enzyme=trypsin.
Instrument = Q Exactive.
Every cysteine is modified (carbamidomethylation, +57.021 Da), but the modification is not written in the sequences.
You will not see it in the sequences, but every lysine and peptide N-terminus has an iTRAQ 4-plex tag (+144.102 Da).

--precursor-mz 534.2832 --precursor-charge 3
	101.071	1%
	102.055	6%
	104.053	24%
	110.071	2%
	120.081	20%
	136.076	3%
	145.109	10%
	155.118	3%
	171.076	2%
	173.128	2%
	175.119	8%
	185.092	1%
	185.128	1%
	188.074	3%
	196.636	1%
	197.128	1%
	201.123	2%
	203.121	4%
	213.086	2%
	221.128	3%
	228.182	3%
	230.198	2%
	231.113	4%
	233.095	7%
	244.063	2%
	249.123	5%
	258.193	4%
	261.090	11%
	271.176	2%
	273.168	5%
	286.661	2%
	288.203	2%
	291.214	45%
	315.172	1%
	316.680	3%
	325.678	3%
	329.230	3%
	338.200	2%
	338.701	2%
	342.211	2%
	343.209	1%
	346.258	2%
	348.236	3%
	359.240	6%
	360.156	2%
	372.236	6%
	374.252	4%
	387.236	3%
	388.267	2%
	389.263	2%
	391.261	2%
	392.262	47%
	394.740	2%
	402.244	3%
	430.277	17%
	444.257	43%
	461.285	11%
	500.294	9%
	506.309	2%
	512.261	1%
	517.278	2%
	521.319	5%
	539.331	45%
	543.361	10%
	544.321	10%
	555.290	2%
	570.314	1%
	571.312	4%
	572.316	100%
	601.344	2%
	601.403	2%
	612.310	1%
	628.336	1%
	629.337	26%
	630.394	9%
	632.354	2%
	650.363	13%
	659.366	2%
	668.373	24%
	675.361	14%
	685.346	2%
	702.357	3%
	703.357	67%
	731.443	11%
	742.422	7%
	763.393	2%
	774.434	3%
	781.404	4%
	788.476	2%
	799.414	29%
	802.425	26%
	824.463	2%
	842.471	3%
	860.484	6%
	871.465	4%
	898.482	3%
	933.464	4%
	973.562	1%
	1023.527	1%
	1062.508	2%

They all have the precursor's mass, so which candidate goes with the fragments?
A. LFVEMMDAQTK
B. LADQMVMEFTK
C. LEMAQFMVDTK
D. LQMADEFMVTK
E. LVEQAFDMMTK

Best fit: B

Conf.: 0.99
Fragment matches:
| m/z | ion |
|---|---|
| 572.316 | b4+ |
| 703.357 | b5+ |
| 392.262 | y2+ |
| 291.214 | y1+ |
| 539.331 | y3+ |
| 444.257 | b3+ |
| 799.414 | y5+ |
| 802.425 | b6+ |
| 668.373 | y4+ |
| 104.053 | imm. M |
| 120.081 | imm. F |
| 675.361 | a5+ |
| 650.363 | y4-H2O+ |
| 261.090 | internal-ME |
| 145.109 | tag ion |
| 544.321 | a4+ |
| 233.095 | internal-ME-CO |
| 102.055 | imm. E |
| 521.319 | y3-H2O+ |
| 249.123 | internal-FT |
| 258.193 | b1+ |
| 781.404 | y5-H2O+ |
| 933.464 | b7+ |
| 374.252 | y2-H2O+ |
| 231.113 | internal-FT-H2O |
| 329.230 | b2+ |
| 221.128 | internal-FT-CO |
| 774.434 | a6+ |
| 898.482 | y6+ |
| 230.198 | a1+ |
| 1062.508 | b8+ |
| 360.156 | internal-VME |
| 685.346 | b5-H2O+ |
| 555.290 | b4-NH3+ |
| 196.636 | y2++ |
| 101.071 | imm. Q |